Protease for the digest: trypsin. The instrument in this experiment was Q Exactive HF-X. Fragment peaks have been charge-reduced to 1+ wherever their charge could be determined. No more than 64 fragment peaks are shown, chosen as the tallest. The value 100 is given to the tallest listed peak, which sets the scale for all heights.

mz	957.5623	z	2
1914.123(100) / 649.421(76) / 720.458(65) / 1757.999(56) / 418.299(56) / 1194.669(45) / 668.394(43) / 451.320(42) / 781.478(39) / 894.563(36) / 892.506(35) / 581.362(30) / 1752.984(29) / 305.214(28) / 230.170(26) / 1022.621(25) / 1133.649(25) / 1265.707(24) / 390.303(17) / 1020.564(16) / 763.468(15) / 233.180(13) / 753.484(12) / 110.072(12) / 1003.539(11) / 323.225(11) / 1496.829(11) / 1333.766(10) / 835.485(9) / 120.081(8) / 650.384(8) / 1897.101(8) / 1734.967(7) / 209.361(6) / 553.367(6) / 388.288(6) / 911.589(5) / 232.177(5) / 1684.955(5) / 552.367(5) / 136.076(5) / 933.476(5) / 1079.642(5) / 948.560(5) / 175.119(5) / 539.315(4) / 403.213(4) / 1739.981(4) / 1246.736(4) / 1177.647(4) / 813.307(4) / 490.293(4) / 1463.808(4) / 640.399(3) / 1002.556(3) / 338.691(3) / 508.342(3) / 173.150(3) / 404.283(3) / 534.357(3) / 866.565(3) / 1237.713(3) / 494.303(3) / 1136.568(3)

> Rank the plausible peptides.
(+304.21)-LYSILQGDAPTK(+304.21) - secure, 99%

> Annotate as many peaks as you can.
- precursor, 1914.123
- y3, 649.421
- y4, 720.458
- b1, 418.299
- b8, 1194.669
- b3, 668.394
- y1, 451.320
- b4, 781.478
- b5, 894.563
- y6, 892.506
- b2, 581.362
- intact tag, 305.214
- b6, 1022.621
- y8, 1133.649
- b9, 1265.707
- a1, 390.303
- y7, 1020.564
- b4-H2O, 763.468
- a4, 753.484
- y7-NH3, 1003.539
- y11, 1496.829
- y10, 1333.766
- y5, 835.485
- b3-H2O, 650.384
- a2, 553.367
- y2, 552.367
- Y immonium, 136.076
- b7, 1079.642
- precursor-H2O 2+, 948.560
- y9, 1246.736
- b8-NH3, 1177.647
- b11, 1463.808
- a3, 640.399
- y7-H2O, 1002.556
- y2-H2O, 534.357
- a5, 866.565
- a9, 1237.713

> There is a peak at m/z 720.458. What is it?
The ion y4 gives the peak at m/z 720.458; it corresponds to the last 4 residues (APTK), charge 1+.

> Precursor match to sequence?
m/z calculated: 957.5632. Resulting error: -1.0 ppm.

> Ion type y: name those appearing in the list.
y1, y2, y3, y4, y5, y6, y7, y8, y9, y10 and y11.

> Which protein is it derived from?
U2 snRNP-associated SURP motif-containing protein (U2SURP, A0A9F2R8X6), residues 433 to 444.